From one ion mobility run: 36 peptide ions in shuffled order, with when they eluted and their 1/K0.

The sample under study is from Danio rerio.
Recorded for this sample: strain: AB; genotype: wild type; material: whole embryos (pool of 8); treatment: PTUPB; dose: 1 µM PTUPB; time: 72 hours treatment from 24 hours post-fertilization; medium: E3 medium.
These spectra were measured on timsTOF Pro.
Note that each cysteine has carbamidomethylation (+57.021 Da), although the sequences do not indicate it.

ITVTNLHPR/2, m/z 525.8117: 26.7 min, 1/K0 0.859
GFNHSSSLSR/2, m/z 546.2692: 19.9 min, 1/K0 0.857
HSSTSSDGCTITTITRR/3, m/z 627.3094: 24.5 min, 1/K0 0.868
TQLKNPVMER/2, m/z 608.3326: 25.8 min, 1/K0 0.883
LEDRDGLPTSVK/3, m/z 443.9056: 26.9 min, 1/K0 0.718
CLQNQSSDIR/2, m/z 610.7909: 21.1 min, 1/K0 0.858
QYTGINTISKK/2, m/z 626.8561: 24.0 min, 1/K0 0.911
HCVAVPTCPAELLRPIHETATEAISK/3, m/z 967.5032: 68.7 min, 1/K0 1.013
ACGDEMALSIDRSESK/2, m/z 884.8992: 60.1 min, 1/K0 1.122
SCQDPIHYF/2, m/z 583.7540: 59.2 min, 1/K0 0.851
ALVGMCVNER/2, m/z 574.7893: 54.8 min, 1/K0 0.876
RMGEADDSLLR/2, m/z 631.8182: 28.2 min, 1/K0 0.915
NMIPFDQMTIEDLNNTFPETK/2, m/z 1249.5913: 67.4 min, 1/K0 1.287
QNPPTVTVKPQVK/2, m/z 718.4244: 26.3 min, 1/K0 0.993
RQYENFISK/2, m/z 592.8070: 62.9 min, 1/K0 0.878
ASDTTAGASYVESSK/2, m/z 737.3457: 23.2 min, 1/K0 0.961
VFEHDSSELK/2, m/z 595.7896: 22.9 min, 1/K0 0.893
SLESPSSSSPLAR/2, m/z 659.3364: 47.9 min, 1/K0 0.911
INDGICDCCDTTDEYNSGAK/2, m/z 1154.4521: 38.5 min, 1/K0 1.166
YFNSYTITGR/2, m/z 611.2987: 55.8 min, 1/K0 0.870
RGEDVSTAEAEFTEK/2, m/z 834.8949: 58.1 min, 1/K0 1.016
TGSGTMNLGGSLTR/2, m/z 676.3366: 51.2 min, 1/K0 0.926
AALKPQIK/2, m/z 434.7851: 22.0 min, 1/K0 0.816
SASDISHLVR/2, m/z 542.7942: 28.4 min, 1/K0 0.847
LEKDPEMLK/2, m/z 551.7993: 24.6 min, 1/K0 0.866
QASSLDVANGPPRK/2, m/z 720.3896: 23.7 min, 1/K0 0.979
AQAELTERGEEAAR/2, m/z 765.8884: 21.6 min, 1/K0 1.057
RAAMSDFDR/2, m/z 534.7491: 61.9 min, 1/K0 0.837
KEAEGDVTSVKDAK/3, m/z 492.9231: 18.7 min, 1/K0 0.766
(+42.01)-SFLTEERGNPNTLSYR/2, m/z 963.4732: 60.2 min, 1/K0 1.142
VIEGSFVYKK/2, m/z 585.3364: 28.5 min, 1/K0 0.900
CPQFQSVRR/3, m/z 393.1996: 22.1 min, 1/K0 0.683
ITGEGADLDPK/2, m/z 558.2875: 25.0 min, 1/K0 0.842
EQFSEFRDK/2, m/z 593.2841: 25.3 min, 1/K0 0.879
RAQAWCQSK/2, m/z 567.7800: 18.0 min, 1/K0 0.848
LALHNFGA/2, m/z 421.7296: 34.3 min, 1/K0 0.756